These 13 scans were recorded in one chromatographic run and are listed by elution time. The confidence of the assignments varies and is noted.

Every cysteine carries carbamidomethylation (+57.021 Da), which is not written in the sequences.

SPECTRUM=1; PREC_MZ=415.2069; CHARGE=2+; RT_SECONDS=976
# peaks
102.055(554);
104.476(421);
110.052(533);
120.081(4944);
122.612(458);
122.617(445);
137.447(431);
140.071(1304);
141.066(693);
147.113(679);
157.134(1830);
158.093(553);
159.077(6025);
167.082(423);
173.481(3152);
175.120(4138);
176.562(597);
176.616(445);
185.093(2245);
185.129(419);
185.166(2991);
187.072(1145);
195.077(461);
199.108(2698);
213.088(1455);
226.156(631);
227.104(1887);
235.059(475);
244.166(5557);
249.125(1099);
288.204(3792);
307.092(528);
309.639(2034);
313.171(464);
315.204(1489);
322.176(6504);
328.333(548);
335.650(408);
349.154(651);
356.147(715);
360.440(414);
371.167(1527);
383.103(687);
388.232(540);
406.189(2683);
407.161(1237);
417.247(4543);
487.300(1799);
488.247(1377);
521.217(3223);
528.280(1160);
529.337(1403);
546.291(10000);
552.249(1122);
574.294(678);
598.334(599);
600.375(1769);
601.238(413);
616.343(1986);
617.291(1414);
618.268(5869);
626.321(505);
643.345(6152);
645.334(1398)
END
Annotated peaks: 175.120 -> y1; 288.204 -> y2; 417.247 -> y3; 546.291 -> y4; 643.345 -> y5; 322.176 -> y5^2; 187.072 -> b2; 158.093 -> y1-17; 528.280 -> y4-18; 626.321 -> y5-17; 313.171 -> y5-18^2; 159.077 -> a2; 356.147 -> int(PEE); 102.055 -> Imm-E
Proposed peptides:
1. DAPEELR (90%)

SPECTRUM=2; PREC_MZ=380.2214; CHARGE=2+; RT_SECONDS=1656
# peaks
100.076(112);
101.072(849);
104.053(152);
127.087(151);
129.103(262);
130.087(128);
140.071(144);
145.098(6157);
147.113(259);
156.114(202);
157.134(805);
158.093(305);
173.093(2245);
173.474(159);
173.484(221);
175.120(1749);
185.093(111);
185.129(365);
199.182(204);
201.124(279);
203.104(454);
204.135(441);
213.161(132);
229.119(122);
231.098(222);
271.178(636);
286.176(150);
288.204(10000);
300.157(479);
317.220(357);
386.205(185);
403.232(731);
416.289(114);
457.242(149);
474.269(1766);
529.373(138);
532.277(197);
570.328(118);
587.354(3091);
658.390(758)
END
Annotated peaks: 175.120 -> y1; 288.204 -> y2; 403.232 -> y3; 474.269 -> y4; 587.354 -> y5; 658.390 -> y6; 173.093 -> b2; 286.176 -> b3; 158.093 -> y1-17; 271.178 -> y2-17; 386.205 -> y3-17; 457.242 -> y4-17; 570.328 -> y5-17; 145.098 -> a2; 157.134 -> int(AL-28); 185.129 -> int(AL); 201.124 -> int(DI-28); 229.119 -> int(DI); 300.157 -> int(LAD)
Proposed peptides:
1. TALADIR (95%)

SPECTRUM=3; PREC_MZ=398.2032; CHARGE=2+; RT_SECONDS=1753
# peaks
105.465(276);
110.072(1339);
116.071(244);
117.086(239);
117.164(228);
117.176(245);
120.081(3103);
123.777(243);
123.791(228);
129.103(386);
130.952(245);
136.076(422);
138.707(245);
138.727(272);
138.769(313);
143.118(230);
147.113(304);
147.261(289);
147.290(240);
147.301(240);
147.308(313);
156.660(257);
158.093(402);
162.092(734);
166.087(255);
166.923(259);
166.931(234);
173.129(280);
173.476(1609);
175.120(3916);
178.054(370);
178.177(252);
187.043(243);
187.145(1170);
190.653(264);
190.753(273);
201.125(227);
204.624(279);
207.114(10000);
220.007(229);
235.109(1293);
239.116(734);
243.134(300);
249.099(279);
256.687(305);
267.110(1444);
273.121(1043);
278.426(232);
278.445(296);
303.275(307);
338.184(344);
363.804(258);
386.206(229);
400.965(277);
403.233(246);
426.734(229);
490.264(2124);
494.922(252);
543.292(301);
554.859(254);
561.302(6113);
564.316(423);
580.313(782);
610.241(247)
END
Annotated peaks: 175.120 -> y1; 403.233 -> y3; 490.264 -> y4; 561.302 -> y5; 235.109 -> b2; 158.093 -> y1-17; 273.121 -> y2-17; 386.206 -> y3-17; 543.292 -> y5-18; 207.114 -> a2; 173.129 -> int(SI-28); 201.125 -> int(SI); 120.081 -> Imm-F
Proposed peptides:
1. SFASIDR (65%)

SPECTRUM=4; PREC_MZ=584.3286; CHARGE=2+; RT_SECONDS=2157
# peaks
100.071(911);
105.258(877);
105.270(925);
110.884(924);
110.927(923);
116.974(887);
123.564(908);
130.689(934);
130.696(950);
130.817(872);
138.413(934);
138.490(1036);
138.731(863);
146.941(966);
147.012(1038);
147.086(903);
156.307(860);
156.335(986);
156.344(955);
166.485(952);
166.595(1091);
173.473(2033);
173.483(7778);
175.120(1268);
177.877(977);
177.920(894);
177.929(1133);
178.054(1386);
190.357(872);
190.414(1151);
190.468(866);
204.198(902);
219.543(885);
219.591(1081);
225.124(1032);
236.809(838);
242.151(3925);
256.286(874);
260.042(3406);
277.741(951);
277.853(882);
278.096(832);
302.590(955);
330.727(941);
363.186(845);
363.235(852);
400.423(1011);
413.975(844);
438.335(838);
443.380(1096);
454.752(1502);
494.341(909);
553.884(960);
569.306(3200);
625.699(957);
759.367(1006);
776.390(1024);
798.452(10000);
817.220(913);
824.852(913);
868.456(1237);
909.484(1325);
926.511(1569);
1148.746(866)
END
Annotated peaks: 175.120 -> y1; 798.452 -> y8; 926.511 -> y9; 242.151 -> b2; 909.484 -> y9-17; 454.752 -> y9-18^2; 225.124 -> b2-17
Proposed peptides:
1. LQQPAGLDAVR (70%)

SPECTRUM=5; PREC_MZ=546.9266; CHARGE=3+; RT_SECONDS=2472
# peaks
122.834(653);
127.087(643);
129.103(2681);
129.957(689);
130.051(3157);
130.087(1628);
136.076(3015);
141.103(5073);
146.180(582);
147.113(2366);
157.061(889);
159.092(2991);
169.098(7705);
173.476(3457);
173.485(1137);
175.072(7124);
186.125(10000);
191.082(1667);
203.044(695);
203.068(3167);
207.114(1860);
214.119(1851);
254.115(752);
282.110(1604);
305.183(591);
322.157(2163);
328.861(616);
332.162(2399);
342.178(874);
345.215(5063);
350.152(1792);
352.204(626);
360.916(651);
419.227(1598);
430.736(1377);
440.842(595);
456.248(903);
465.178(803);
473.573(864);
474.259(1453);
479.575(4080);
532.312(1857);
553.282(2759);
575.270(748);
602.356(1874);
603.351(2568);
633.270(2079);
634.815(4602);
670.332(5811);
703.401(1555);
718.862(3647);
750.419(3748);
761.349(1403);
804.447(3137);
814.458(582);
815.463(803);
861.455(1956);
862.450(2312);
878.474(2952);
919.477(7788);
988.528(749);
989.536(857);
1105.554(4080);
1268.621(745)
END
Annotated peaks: 147.113 -> y1; 345.215 -> y3; 474.259 -> y4; 602.356 -> y5; 703.401 -> y6; 352.204 -> y6^2; 804.447 -> y7; 919.477 -> y8; 1105.554 -> y9; 553.282 -> y9^2; 1268.621 -> y10; 634.815 -> y10^2; 670.332 -> y11^2; 718.862 -> y12^2; 479.575 -> y12^3; 203.068 -> b2; 129.103 -> y1-18; 130.087 -> y1-17; 456.248 -> y4-18; 282.110 -> b3-18; 175.072 -> a2; 141.103 -> int(PA-28); 169.098 -> int(PA); 322.157 -> int(YW-28); 332.162 -> int(PAY); 350.152 -> int(YW); 465.178 -> int(YWD); 633.270 -> int(PAYWD); 136.076 -> Imm-Y; 159.092 -> Imm-W
Proposed peptides:
1. DSPAYWDTTKEPTK (99%)
Probably mixed in: NVQFALNSAK (2+, m/z 546.30): 214.119 -> b2; 305.183 -> y3; 342.178 -> b3; 419.227 -> y4; 532.312 -> y5; 603.351 -> y6; 750.419 -> y7; 878.474 -> y8

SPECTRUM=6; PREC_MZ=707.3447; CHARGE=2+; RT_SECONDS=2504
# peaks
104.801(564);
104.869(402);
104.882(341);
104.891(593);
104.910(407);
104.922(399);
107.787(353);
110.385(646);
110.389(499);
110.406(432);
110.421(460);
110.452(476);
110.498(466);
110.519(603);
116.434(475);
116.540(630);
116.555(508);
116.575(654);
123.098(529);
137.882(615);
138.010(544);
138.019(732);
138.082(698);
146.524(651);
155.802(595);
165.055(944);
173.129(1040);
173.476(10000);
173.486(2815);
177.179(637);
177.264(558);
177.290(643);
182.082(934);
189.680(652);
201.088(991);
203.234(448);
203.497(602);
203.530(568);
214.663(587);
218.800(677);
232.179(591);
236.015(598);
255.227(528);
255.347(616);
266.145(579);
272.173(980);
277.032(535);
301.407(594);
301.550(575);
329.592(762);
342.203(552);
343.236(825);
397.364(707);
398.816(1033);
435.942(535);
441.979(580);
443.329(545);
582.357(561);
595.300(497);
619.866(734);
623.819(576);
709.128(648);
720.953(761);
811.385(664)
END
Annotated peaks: none made
Proposed peptides: no peptide assigned

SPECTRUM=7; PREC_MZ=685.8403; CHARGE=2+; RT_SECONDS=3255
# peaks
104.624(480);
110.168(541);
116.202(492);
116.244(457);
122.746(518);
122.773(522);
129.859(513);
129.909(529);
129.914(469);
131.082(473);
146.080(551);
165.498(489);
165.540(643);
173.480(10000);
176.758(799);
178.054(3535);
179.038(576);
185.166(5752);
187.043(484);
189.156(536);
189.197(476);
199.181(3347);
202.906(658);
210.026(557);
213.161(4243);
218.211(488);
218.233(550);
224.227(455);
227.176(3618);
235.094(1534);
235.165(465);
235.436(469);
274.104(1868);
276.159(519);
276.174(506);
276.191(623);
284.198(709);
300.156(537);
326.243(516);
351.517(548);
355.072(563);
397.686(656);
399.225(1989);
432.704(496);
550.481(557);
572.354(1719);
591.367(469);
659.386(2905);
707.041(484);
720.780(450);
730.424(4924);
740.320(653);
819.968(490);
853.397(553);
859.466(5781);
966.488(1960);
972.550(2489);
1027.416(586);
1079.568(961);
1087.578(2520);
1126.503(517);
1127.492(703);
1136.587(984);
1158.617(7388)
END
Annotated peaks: none made
Proposed peptides: no reliable match
A peptide near this m/z would explain some peaks: IVADLEASGQLVR (2+, m/z 685.89): 213.161 -> b2; 284.198 -> b3; 399.225 -> b4; 572.354 -> y5; 659.386 -> y6; 730.424 -> y7; 859.466 -> y8; 972.550 -> y9; 1087.578 -> y10; 1158.617 -> y11

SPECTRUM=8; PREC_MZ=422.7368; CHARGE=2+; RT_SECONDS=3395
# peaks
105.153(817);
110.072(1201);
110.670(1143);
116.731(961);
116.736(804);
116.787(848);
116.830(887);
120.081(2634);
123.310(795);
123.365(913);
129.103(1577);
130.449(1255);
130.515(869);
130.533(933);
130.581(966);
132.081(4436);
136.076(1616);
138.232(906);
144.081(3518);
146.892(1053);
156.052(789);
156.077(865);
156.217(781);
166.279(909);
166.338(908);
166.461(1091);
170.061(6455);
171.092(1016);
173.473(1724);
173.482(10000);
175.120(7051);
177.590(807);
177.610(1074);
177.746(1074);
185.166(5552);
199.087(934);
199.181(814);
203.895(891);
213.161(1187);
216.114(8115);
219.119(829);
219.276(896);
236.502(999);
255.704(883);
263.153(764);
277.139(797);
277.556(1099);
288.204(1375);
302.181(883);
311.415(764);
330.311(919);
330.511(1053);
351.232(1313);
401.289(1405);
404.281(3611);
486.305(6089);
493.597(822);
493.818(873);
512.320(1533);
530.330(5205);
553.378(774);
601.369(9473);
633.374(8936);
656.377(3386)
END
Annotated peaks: none made
Proposed peptides: no confident match

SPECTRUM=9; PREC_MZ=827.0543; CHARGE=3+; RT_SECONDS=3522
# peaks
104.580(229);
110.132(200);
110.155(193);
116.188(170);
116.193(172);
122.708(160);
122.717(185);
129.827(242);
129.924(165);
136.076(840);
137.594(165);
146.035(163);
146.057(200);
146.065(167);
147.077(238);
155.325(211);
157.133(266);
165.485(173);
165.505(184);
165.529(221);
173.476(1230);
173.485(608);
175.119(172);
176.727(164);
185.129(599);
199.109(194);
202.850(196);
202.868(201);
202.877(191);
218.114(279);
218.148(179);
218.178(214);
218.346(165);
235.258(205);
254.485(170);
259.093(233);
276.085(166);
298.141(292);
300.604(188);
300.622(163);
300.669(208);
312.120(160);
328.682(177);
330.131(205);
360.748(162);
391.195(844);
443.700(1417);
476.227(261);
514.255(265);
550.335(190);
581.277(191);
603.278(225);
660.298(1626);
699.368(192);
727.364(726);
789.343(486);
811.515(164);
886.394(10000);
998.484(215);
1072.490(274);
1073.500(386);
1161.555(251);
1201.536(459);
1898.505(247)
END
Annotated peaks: 175.119 -> y1; 391.195 -> y3; 603.278 -> y5; 660.298 -> y6; 789.343 -> y7; 886.394 -> y8; 443.700 -> y8^2; 1072.490 -> y10; 1201.536 -> y11; 185.129 -> b2; 514.255 -> b5; 727.364 -> b8; 998.484 -> b11-18; 1161.555 -> b12-18; 157.133 -> a2; 699.368 -> a8; 259.093 -> int(EE); 312.120 -> int(EEA-18); 330.131 -> int(EEA); 136.076 -> Imm-Y
Proposed peptides:
1. ALEEAGGVTTSYVESVPEGPDSER (90%)

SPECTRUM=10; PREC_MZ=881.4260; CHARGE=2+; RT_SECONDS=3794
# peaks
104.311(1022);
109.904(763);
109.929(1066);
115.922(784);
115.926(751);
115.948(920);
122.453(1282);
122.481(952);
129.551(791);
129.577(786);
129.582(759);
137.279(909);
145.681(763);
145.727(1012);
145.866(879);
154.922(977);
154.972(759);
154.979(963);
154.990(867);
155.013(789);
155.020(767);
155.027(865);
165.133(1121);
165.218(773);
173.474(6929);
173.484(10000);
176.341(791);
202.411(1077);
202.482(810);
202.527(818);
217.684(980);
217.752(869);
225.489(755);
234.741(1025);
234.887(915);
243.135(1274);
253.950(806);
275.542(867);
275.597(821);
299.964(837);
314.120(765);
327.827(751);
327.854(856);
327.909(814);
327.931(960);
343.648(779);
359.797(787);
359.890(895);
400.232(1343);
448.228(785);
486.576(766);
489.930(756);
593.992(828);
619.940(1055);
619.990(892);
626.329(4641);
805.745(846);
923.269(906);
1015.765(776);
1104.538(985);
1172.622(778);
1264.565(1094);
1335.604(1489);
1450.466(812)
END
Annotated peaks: 400.232 -> y3; 626.329 -> y5; 1104.538 -> y9; 1264.565 -> y10; 1335.604 -> y11; 243.135 -> b2
Proposed peptides:
1. ELLAACDSYIPEPQR (90%)

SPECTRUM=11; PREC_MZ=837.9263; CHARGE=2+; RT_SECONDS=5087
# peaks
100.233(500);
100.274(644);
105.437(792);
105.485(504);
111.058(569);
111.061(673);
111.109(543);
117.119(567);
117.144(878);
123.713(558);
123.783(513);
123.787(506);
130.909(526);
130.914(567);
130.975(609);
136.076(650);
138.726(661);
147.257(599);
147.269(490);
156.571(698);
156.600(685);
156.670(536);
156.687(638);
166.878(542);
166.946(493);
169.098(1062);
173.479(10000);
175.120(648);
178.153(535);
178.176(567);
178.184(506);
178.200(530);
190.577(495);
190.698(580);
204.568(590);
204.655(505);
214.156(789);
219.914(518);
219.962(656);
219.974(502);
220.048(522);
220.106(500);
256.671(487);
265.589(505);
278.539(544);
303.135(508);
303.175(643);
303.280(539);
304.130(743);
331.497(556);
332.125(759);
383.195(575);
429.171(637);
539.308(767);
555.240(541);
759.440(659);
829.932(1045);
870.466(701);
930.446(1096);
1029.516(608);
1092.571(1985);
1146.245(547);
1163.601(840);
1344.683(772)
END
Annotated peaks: 175.120 -> y1; 1092.571 -> y9; 1163.601 -> y10; 383.195 -> b4
Proposed peptides:
1. (pyro)-QALSEAGTLVEDFRR (45%)

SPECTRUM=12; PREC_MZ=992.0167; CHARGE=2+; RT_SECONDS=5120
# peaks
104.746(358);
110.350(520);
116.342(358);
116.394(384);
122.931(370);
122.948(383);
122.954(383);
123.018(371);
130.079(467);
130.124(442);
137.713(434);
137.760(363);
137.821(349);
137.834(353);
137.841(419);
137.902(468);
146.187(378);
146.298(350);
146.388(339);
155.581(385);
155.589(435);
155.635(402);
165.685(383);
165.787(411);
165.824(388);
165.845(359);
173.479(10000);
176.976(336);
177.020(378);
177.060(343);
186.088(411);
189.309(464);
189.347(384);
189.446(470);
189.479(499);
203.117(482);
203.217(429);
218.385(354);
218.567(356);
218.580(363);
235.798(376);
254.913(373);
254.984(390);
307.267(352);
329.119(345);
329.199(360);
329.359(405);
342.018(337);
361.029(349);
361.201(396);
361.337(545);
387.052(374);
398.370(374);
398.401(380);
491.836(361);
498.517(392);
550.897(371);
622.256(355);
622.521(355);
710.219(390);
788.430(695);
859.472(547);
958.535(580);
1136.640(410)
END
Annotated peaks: 788.430 -> y7; 859.472 -> y8; 958.535 -> y9
Proposed peptides:
1. AQQGAGGVEQVVASVAQVER (60%)

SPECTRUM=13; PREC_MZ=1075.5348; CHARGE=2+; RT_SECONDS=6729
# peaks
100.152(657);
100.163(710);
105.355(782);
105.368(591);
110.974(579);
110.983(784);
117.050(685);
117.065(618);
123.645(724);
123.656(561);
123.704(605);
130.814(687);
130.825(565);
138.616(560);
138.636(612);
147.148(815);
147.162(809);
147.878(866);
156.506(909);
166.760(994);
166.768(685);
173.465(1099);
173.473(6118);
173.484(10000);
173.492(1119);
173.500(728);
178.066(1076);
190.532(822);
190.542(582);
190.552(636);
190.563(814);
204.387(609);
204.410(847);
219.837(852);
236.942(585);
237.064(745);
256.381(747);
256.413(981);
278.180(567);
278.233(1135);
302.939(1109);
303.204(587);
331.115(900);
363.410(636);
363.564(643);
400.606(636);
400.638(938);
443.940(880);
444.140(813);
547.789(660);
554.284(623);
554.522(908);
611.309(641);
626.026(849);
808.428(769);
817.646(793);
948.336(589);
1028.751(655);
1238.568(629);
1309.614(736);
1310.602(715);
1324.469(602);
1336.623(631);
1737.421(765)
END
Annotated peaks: 808.428 -> y8; 1238.568 -> y11; 1309.614 -> y12; 554.284 -> b5-18; 611.309 -> b6-18
Proposed peptides:
1. ELSELGLVAEDWGGDTIFAK (60%)

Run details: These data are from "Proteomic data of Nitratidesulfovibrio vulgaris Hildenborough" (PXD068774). Sampled organism(s): Nitratidesulfovibrio vulgaris str. Hildenborough. Cell pellets freeze-thaw lysed, deoxycholate, DTT/IAA, in-solution trypsin digestion, BSA spike, C18 ziptip desalting; nanoLC C18 120-min gradient, Orbitrap Fusion positive mode, CID MS2 in ion trap, label-free. Experimental condition: strain: Hildenborough DSM 644; material: whole cell pellet; treatment: no sulfamethoxazole; dose: 0 µM; medium: hydrogen, acetate, sulfate; time: day 31, late stationary phase; extract: tryptic digest of crude extract. The proteins underwent trypsin digestion. The mass spectrometer used was Orbitrap Fusion, with HCD as the fragmentation method.